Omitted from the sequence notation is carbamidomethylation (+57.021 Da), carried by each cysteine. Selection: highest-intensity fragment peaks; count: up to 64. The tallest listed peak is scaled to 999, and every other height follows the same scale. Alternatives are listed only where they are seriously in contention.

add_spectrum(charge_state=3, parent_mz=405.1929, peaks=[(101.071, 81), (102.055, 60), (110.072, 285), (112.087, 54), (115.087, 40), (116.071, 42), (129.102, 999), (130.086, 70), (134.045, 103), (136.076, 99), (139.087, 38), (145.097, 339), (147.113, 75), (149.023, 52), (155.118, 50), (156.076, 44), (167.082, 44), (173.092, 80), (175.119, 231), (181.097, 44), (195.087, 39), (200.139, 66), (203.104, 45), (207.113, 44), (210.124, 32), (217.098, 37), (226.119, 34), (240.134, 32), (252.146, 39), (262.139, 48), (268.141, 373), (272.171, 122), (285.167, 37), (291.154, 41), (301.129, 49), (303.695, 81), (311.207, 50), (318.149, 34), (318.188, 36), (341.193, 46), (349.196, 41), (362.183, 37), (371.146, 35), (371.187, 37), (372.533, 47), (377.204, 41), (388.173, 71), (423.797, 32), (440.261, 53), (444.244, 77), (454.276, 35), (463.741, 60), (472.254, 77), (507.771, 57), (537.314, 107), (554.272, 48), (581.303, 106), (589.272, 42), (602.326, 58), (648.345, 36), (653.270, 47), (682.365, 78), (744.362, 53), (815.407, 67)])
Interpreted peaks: y1 (134.045), y2 (262.139), b2 (173.092), b5^2 (268.141), y4-H3PO4 (444.244), y5-H3PO4 (581.303), y5-H3PO4^2 (291.154), y6-H3PO4 (744.362), y7-H3PO4 (815.407), y8-H3PO4^2 (472.254), y9-H3PO4^2 (507.771), b7-H3PO4^2 (371.187), a2 (145.097), p-H3PO4^3 (372.533), immonium H (110.072), immonium Y (136.076)
Shortlist: {"TAKAYHS(+79.97)LKD": "99%"}
Modified residues: phosphorylation on S7 | Calculated mass: 1212.5540 Da | Intensity explained: 35% | From protein: Plakophilin-2 (PKP2, Q99959) | Taxon: Homo sapiens | Order not shown by the fragments: T1-A2, K3-Y5, H6-L8

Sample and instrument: Derived from Homo sapiens. Experimental condition: material: cultured cells (cell line). Analysis was carried out on Q Exactive HF.